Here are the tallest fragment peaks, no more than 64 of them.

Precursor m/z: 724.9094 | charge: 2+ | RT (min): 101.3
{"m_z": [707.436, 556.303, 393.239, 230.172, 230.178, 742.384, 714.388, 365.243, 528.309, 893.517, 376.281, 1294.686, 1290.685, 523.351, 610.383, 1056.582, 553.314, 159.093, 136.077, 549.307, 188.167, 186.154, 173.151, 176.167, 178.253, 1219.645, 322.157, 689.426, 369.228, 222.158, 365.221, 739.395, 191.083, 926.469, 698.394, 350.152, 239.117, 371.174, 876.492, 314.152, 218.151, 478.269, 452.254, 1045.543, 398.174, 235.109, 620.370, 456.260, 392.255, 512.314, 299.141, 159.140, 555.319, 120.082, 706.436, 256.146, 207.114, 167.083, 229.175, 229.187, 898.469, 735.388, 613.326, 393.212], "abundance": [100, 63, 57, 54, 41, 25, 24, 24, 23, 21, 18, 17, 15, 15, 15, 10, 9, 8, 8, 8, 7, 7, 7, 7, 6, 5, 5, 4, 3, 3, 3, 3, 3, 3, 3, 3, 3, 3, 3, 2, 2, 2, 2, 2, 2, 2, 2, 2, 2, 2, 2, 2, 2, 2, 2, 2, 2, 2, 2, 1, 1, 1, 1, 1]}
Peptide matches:
* [TMT6plex]-YYWPSFK[TMT6plex] [99%]
Mods: a TMT 6/10/11-plex tag on the N-terminus and a TMT 6/10/11-plex tag on K7
Molecular formula: C68[13C]8H103N11[15N]2O15
Monoisotopic mass: 1447.7906 Da
Error: +9.4 ppm
Intensity explained: 72%
Backbone bonds with an ion: 6 of 6
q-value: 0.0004
Precursor neutral mass: 1447.804 Da
Order taken from the database: none
Interpreted peaks:
m/z 120.082: F immonium
m/z 136.077: Y immonium
m/z 159.093: W immonium
m/z 207.114: int. SF-CO
m/z 230.172: tag ion
m/z 235.109: int. SF
m/z 322.157: int. YW-CO
m/z 350.152: int. YW
m/z 365.243: a1
m/z 371.174: int. WPS
m/z 376.281: y1
m/z 393.239: b1
m/z 523.351: y2
m/z 528.309: a2
m/z 556.303: b2
m/z 610.383: y3
m/z 689.426: y4-H2O
m/z 707.436: y4
m/z 714.388: a3
m/z 742.384: b3
m/z 876.492: y5-NH3
m/z 893.517: y5
m/z 926.469: b5
m/z 1056.582: y6

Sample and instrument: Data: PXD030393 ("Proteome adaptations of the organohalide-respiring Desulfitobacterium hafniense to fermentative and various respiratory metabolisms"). The sample originates from Desulfitobacterium hafniense DCB-2. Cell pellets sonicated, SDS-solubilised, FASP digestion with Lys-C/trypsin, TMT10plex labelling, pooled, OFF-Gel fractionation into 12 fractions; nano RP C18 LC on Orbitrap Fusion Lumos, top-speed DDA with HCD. Sample conditions: strain: DCB-2; material: cells; extract: OFF-Gel peptide fraction; fraction: 12. The protease here was trypsin. Instrument used: Orbitrap Fusion Lumos. Fragmentation used: HCD.